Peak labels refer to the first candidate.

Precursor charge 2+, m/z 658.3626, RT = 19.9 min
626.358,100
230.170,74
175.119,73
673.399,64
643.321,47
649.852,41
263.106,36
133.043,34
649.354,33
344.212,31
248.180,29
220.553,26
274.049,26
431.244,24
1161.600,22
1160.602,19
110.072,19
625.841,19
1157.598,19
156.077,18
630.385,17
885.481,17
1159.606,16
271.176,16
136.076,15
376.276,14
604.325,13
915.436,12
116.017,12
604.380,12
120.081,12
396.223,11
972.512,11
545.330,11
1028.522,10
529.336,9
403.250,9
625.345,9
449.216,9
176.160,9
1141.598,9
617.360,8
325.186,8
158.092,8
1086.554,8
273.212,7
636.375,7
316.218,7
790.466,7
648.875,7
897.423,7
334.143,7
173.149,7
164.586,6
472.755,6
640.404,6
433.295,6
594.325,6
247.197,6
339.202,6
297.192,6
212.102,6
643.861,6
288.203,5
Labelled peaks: {"158.09": "y1-NH3", "175.12": "y1", "230.17": "tag ion", "271.18": "y2-NH3", "288.20": "y2", "316.22": "a1", "344.21": "b1", "403.25": "a2", "431.24": "b2", "643.32": "b4", "649.35": "prec-H2O++", "649.85": "prec-NH3++", "673.40": "y6", "885.48": "y8", "897.42": "b7-H2O", "915.44": "b7", "972.51": "y9", "1028.52": "b8", "1141.60": "b9"}
Best candidate: (+229.16)-NSPDGQSILR - 0.99
Chemical formula: C52[13C]4H95N16[15N]O19
Monoisotopic mass: 1314.7095 Da
Error: +0.9 ppm
Bond coverage: 6 of 9
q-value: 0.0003
Residues whose order the peaks leave open: P3-D4, G5-S7

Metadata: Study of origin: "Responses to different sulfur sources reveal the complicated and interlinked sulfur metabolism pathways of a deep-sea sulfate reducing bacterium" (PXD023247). The origin of the sample is Oceanidesulfovibrio marinus. Proteolysis was carried out with trypsin. Acquisition details: instrument Q Exactive Plus, fragmentation HCD.